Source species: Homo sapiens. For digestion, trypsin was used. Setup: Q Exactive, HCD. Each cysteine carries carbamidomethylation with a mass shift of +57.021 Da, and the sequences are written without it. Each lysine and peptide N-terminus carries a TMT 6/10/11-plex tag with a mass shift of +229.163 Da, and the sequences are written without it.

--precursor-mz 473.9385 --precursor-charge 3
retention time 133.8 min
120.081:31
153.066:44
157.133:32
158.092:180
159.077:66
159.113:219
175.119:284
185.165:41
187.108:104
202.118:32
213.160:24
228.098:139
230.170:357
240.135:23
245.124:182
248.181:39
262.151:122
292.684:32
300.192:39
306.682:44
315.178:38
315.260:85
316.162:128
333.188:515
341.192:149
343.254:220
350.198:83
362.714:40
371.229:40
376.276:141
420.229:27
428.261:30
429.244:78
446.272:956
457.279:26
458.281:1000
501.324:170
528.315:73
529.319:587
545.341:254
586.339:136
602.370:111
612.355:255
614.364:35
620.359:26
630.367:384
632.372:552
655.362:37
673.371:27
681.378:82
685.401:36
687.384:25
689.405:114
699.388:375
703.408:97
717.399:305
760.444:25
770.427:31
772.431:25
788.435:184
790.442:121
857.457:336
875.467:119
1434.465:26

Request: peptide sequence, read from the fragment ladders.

From precursor m/z 473.9385 and charge 3+, the neutral mass comes to 1418.794 Da.

From a start of water plus a proton (19.018), the y ions read from the C-terminal end:
y1 175.119: +156.101 = R
y2 262.151: +87.032 = S
y3 333.188: +71.037 = A
y4 446.272: +113.084 = L/I
y5 545.341: +99.069 = V
y6 632.372: +87.031 = S
y7 703.408: +71.036 = A
y8 790.442: +87.034 = S
Last y -> MH+ (whole peptide): 629.36 = residues left unassigned

Start at 1.007 (a proton) and follow the b series from the N-terminus:
b1 343.254: +342.247 = L/I with the terminal +229.16
b2 458.281: +115.027 = D
b3 529.319: +71.038 = A
b4 630.367: +101.048 = T
b5 717.399: +87.032 = S
b6 788.435: +71.036 = A
b7 875.467: +87.032 = S

The peptide comes out as IDATSASVLASR, calculated mass 1418.793 Da. The steps do not tell L from I, so the letters chosen there are not shown by the ladders.

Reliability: 99%
Assigned peaks:
158.09 y1-NH3
159.08 internal-SA
159.11 internal-SV-CO
175.12 y1
185.17 internal-VL-CO
187.11 internal-SV
213.16 internal-VL
230.17 cleaved tag
245.12 y2-NH3
262.15 y2
300.19 internal-SVL
315.18 y3-H2O
315.26 a1
316.16 y3-NH3
333.19 y3
343.25 b1
371.23 internal-ASVL
428.26 y4-H2O
429.24 y4-NH3
446.27 y4
458.28 b2
501.32 a3
528.32 y5-NH3
529.32 b3
545.34 y5
602.37 a4
612.36 b4-H2O
614.36 y6-H2O
630.37 b4
632.37 y6
685.40 y7-H2O
689.41 a5
699.39 b5-H2O
703.41 y7
717.40 b5
760.44 a6
770.43 b6-H2O
772.43 y8-H2O
788.44 b6
790.44 y8
857.46 b7-H2O
875.47 b7